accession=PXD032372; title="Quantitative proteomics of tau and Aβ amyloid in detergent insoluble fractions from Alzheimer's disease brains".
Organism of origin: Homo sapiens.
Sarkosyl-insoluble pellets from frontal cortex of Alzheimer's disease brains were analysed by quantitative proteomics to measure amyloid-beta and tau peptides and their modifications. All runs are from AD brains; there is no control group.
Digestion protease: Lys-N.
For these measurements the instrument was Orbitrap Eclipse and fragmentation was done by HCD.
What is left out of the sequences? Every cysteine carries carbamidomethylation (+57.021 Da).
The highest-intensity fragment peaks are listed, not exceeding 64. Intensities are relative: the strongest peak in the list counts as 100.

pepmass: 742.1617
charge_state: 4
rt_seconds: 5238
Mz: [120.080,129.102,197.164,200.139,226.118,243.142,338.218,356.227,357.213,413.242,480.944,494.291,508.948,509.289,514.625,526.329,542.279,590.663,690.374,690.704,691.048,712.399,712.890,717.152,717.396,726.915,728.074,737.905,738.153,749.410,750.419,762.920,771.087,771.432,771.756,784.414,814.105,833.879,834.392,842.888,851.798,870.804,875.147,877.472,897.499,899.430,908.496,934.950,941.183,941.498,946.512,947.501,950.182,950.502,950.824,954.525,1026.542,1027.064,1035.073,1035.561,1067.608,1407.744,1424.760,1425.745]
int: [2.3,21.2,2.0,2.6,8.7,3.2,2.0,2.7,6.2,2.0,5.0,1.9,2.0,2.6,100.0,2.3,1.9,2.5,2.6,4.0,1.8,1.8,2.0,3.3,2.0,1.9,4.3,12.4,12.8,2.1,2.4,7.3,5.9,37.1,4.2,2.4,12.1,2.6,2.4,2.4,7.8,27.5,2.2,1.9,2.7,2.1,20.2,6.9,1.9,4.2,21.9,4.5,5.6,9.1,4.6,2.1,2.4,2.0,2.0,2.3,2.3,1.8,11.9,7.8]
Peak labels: 771.432 = y13^2+; 514.625 = y13^3+; 590.663 = y15^3+; 1035.073 = y18^2+; 690.374 = y18^3+; 728.074 = y19^3+; 771.087 = y20^3+; 814.105 = y21^3+; 851.798 = y22^3+; 870.804 = y23^3+; 908.496 = y24^3+; 946.512 = y25^3+; 243.142 = b2; 356.227 = b3; 413.242 = b4; 526.329 = b5; 784.414 = b7; 897.499 = b8; 954.525 = b9; 1067.608 = b10; 1424.760 = b13; 712.890 = b13^2+; 762.920 = y13-NH3^2+; 941.498 = y16-NH3^2+; 1026.542 = y18-NH3^2+; 226.118 = b2-NH3; 338.218 = b3-H2O; 1407.744 = b13-NH3; 737.905 = precursor-NH3^4+; 120.080 = F immonium; 690.704 = y18^3+ 13C; 738.153 = precursor-NH3^4+ 13C
Proposed peptides:
* KNLGLEELGIELDPRGRIPVNTRFQT (high, 90%)
Modifications: none; Calculated mass: 2964.6145 Da; Matched intensity: 73%; Bonds covered: 12 of 25; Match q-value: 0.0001; Protein match: Dihydrolipoyl dehydrogenase, mitochondrial (DLD, P09622); Position in protein: 320-345